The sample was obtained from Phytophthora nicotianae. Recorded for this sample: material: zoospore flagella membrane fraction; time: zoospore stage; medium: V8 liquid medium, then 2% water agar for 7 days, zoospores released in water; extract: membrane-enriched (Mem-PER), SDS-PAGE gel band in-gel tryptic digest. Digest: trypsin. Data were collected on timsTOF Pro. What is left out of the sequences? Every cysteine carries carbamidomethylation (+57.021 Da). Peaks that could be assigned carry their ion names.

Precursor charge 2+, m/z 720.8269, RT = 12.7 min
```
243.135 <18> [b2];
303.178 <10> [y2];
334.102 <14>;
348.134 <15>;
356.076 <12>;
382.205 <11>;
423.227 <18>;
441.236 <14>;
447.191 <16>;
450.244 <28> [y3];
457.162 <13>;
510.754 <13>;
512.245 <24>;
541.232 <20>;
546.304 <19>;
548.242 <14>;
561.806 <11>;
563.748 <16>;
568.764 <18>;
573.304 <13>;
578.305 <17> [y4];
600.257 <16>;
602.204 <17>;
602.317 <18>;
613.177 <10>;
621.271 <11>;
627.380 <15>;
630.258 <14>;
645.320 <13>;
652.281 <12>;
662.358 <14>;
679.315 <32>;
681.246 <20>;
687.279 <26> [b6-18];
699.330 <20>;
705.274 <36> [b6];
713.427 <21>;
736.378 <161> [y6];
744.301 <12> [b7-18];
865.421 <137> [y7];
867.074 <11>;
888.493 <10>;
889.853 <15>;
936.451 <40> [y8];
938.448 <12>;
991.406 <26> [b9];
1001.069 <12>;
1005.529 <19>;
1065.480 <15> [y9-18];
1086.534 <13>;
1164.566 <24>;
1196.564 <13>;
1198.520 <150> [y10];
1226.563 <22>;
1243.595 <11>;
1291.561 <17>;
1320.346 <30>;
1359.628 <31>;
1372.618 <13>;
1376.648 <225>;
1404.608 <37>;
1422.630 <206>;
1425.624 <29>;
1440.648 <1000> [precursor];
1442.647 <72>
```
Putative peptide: LEDM(+15.99)AEGTQFQR - 0.99
Modified residues: oxidation on M4
Chemical formula: C59H93N17O23S
Theoretical neutral mass: 1439.6351 Da
Precursor mass error: +2.9 ppm
Share of listed intensity explained: 56%
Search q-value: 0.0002
Precursor neutral mass: 1439.639 Da
Stretches of unproven order: L1-E2, D3-M4, G7-T8, Q11-R12